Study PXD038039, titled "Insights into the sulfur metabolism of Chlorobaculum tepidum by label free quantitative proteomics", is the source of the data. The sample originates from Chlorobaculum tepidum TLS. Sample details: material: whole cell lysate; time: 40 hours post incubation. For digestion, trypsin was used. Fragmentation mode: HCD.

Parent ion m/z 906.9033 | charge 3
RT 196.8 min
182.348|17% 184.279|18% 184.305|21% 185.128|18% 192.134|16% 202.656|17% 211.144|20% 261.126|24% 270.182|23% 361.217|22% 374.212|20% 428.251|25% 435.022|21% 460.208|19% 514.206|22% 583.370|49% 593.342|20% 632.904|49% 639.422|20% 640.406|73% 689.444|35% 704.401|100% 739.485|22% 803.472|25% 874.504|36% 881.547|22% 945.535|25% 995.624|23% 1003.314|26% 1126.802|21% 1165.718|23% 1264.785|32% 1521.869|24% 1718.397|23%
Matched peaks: 185.13 -> internal IA, 211.14 -> internal PL, 261.13 -> internal LM[Oxidation], 270.18 -> internal LGV, 428.25 -> b4, 583.37 -> b11++, 632.90 -> b12++, 640.41 -> y6-CH4SO, 689.44 -> b13++, 704.40 -> y6, 803.47 -> y7, 874.50 -> y8, 881.55 -> y9-CH4SO, 945.54 -> y9, 995.62 -> b9, 1165.72 -> b11, 1264.79 -> b12
Peptide: SNLLVKNLLLGVLVIALAAVPLM[Oxidation]SLK
Estimated confidence: 90%
Modified residues: oxidation on M23 | Elemental formula: C127H228N30O32S | Theoretical neutral mass: 2717.6857 Da | Share of listed intensity explained: 63% | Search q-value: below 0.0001 | Protein: Cobalt transport protein CbiN (cbiN, Q8KFD4) | Location: 9-34 | Order taken from the database: S1-L4, V5-L9, L10-G11, V14-L17, P21-K26